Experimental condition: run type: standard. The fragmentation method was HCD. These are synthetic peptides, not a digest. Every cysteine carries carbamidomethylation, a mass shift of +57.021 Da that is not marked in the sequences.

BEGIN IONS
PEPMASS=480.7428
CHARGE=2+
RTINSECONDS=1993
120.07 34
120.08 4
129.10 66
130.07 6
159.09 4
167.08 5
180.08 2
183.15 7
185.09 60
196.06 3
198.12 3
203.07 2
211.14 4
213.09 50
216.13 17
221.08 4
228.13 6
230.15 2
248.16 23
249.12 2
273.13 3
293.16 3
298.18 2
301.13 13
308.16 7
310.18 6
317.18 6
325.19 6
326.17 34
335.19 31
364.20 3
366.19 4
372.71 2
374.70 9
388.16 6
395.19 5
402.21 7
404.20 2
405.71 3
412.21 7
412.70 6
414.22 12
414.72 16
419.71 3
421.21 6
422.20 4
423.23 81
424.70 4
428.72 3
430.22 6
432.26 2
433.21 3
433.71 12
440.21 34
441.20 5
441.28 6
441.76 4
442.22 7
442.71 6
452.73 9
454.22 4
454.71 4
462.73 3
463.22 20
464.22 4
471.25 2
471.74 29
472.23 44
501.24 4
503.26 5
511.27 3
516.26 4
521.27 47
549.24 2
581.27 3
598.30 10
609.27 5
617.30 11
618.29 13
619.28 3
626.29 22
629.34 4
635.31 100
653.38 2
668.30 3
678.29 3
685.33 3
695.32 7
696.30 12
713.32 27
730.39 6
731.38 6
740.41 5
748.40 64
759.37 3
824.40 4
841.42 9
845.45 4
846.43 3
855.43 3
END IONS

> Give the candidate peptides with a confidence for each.
DPLNWSKT
Posterior probability: 0.99
Next best: nothing close

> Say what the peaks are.
635.31 = y5, 423.23 = y7^2+, 748.40 = y6, 185.09 = a2, 213.09 = b2, 521.27 = y4, 472.23 = parent-17^2+, 120.07 = y1, 440.21 = b4, 326.17 = b3, 335.19 = y3, 471.74 = parent-18^2+, 713.32 = b6, 248.16 = y2, 626.29 = b5, 216.13 = SK internal, 414.72 = y7-17^2+, 301.13 = NW internal, 618.29 = y5-17, 696.30 = b6-17, 414.22 = y7-18^2+, 617.30 = y5-18, 598.30 = a5, 841.42 = b7, 374.70 = y6^2+, 308.16 = b3-18, 402.21 = WSK internal, 695.32 = b6-18, 183.15 = PL-28 internal, 388.16 = NWS internal, 421.21 = b7^2+, 325.19 = PLN internal, 412.70 = b7-17^2+, 317.18 = y3-18, 228.13 = LN internal, 730.39 = y6-18, 503.26 = y4-18, 609.27 = b5-17, 845.45 = y7, 159.09 = W immonium, 501.24 = LNWS internal, 366.19 = y6-17^2+, 422.20 = b4-18, 824.40 = b7-17, 211.14 = PL internal, 516.26 = NWSK internal, 198.12 = SK-18 internal, 273.13 = NW-28 internal, 685.33 = a6, 511.27 = PLNW internal, 298.18 = a3, 230.15 = y2-18

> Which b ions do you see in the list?
b2, b3, b4, b5, b6 and b7.